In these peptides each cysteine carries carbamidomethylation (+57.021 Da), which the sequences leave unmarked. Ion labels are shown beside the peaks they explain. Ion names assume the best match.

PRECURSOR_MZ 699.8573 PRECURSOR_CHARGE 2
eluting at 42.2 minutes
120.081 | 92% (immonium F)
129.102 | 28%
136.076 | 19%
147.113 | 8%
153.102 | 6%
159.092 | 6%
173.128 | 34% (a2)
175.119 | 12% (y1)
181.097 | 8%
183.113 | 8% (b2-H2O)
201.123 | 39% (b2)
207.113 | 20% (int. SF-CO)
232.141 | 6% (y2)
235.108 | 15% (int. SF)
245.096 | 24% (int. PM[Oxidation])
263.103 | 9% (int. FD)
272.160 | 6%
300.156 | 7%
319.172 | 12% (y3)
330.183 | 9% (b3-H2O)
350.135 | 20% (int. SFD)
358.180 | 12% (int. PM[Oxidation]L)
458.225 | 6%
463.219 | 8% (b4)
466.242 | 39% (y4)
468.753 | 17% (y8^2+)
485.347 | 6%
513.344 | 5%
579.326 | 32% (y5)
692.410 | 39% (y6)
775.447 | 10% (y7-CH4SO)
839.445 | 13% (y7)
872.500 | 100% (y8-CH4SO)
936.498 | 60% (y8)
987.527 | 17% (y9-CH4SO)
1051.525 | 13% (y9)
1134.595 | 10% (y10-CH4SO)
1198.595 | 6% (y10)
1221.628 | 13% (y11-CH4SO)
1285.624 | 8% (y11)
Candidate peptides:
#1 ISFDPM[Oxidation]LIFSGR [secure, 99%]
Mods: oxidation on M6 | Calculated mass: 1397.7013 Da | Error: -0.9 ppm | Share of listed intensity explained: 87% | Measured neutral mass: 1397.700 Da

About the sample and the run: This sample is of Gallus gallus origin. Sample conditions: material: enrichment culture cell pellet from caecal digesta; treatment: 13C-labelled myo-inositol, 1 mM; dose: 1 mM; time: 8 hour incubation; medium: anaerobic minimal medium, 39 °C. The peptides result from digestion with trypsin. The measurements used Q Exactive HF as the mass spectrometer and HCD for fragmentation.